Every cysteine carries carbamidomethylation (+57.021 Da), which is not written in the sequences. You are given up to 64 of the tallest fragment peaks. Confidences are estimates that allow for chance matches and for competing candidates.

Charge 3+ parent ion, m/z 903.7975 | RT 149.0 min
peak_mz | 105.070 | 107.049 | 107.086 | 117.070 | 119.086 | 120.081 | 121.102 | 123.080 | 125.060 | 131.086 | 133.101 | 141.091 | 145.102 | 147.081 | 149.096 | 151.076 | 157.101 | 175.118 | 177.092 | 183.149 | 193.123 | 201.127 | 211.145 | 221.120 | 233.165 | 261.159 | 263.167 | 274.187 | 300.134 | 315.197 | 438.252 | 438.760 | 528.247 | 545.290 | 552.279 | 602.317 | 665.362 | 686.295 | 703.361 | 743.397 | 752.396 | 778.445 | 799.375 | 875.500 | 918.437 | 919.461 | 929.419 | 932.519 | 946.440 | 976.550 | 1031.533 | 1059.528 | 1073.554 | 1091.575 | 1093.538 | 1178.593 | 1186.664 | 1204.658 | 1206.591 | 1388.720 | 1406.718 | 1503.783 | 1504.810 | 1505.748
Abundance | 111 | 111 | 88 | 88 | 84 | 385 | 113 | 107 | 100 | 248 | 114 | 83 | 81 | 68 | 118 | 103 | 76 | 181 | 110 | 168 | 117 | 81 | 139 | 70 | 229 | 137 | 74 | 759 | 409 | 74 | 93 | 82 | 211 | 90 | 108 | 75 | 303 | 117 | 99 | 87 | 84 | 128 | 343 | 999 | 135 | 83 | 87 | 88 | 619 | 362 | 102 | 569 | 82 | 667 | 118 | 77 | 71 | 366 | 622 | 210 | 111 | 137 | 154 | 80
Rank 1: IFNEGTHFIFPW[Oxidation]LDTPIIYDVR [90%]
Calculated monoisotopic mass: 2708.3639 Da | Intensity explained: 73% | Backbone bonds with an ion: 15 of 21 | Organism: Saccharomyces cerevisiae | Observed mass: 2708.371 Da | Stretches of unproven order: I1-F2, N3-H7, Y19-D20
Fragment assignments:
875.50,y7
274.19,y2
1091.58,y9
1206.59,b10
946.44,b8
1059.53,b9
300.13,int PW[Oxidation]
120.08,immonium F
1204.66,y10
976.55,y8
799.38,b7
665.36,y5
233.17,a2
528.25,int PW[Oxidation]LD
1388.72,y11-H2O
175.12,y1
183.15,int PI-CO
211.15,int PI
261.16,b2
1503.78,y12
778.45,y6
1406.72,y11
552.28,y4
1031.53,a9
438.25,y7²⁺
545.29,int HFIF
743.40,y12-H2O²⁺
929.42,b8-NH3
752.40,y12²⁺
1073.55,y9-H2O
1178.59,a10
602.32,int PIIYD

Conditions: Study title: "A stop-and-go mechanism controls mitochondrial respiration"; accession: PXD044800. The sample was sourced from Saccharomyces cerevisiae. Experimental condition: material: mitochondria. Digestion of the proteins employed trypsin. MS/MS acquired on Orbitrap Exploris 480.